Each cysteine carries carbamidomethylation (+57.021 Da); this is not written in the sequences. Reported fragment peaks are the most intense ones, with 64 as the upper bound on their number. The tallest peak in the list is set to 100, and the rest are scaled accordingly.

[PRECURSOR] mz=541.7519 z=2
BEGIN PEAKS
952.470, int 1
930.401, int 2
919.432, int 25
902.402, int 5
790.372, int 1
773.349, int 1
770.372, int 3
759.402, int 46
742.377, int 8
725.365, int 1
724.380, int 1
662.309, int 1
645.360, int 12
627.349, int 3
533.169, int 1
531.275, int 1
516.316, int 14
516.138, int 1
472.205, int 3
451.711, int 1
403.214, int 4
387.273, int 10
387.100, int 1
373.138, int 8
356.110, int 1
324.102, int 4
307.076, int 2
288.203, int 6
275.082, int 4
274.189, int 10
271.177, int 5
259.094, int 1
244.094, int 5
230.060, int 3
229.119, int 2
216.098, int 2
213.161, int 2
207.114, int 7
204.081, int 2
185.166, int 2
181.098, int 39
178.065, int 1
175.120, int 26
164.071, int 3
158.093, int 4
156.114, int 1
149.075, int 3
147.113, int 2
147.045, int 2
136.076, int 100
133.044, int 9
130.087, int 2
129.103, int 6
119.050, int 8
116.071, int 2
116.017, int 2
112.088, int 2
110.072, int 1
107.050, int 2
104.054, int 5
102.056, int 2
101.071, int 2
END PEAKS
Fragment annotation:
ion	m/z
y1 +R	175.12
y2 +I	288.20
y3 +V	387.27
y4 +E	516.32
y5 +E	645.36
y6 +N	759.40
y7 +C	919.43
b2 +YC	324.10
y1-NH3	158.09
y2-NH3	271.18
y5-H2O	627.35
y6-NH3	742.38
y7-NH3	902.40
y7-NH3 2+	451.71
internal VI-CO	185.17
internal VI	213.16
internal NE-CO	216.10
internal EV	229.12
internal NE	244.09
internal EE	259.09
internal CN	275.08
internal NEE	373.14
internal NEEV	472.21
internal CNEE	533.17
imm. E	102.06
imm. R-NH3	112.09
imm. C(cam)	133.04
imm. Y	136.08
Sequence: YCNEEVIR (near certain)
PTMs: only the fixed ones
Molecular formula: C45H71N13O16S
Precursor error: +2.8 ppm
Share of listed intensity explained: 71%
Backbone bonds with an ion: 7 of 7
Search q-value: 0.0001

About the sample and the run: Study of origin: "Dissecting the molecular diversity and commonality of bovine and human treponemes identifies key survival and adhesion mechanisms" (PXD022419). Sample conditions: organism: Treponema sp. T19; material: cell pellet. The sample was digested using trypsin. Instrument | Q Exactive.